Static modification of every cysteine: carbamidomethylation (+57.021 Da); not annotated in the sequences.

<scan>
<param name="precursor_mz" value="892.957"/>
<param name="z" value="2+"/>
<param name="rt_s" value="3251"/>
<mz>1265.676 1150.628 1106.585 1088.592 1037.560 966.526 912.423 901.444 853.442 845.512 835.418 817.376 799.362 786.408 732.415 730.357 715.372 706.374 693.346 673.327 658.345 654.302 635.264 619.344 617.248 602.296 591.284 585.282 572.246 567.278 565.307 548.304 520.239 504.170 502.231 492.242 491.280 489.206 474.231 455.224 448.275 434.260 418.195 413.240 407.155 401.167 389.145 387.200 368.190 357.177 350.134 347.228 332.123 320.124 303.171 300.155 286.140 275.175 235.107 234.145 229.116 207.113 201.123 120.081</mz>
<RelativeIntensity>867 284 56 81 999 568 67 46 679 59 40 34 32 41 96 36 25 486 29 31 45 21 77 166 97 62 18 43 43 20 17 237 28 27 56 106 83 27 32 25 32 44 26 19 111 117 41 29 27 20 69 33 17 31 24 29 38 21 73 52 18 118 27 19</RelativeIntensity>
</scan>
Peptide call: SFDGIDIALFSAGGSISK
Confidence in the match: 0.99
Mods: none
Formula: C80H125N19O27
Monoisotopic mass: 1783.8992 Da
Intensity explained: 83%
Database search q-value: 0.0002
Fragment ions:
ion	m/z
imm. F	120.081
int(SI)	201.123
a2	207.113
int(ID)	229.116
y2	234.145
b2	235.107
int(DGI)	286.140
int(DIA)	300.155
int(FDG)	320.124
b3-H2O	332.123
y3	347.228
b3	350.134
b4-H2O	389.145
int(DGID)	401.167
b4	407.155
int(IDIA)	413.240
y4	434.260
y5	491.280
a5	492.242
b5-H2O	502.231
b5	520.239
y6	548.304
b6-H2O	617.248
y7	619.344
b6	635.264
y8	706.374
y9-H2O	835.418
y9	853.442
y10	966.526
y11	1037.560
y12	1150.628
y13	1265.676

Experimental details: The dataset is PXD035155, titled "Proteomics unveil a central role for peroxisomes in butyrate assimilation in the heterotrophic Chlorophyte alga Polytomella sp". Organism of origin: Polytomella sp. SAG 198.80. Sample details: strain: SAG 198.80; material: cells; medium: HBP medium with butyrate (1 gC/L); time: exponential growth phase. Protease for the digest: trypsin. Measurements were performed with Q Exactive HF as the instrument.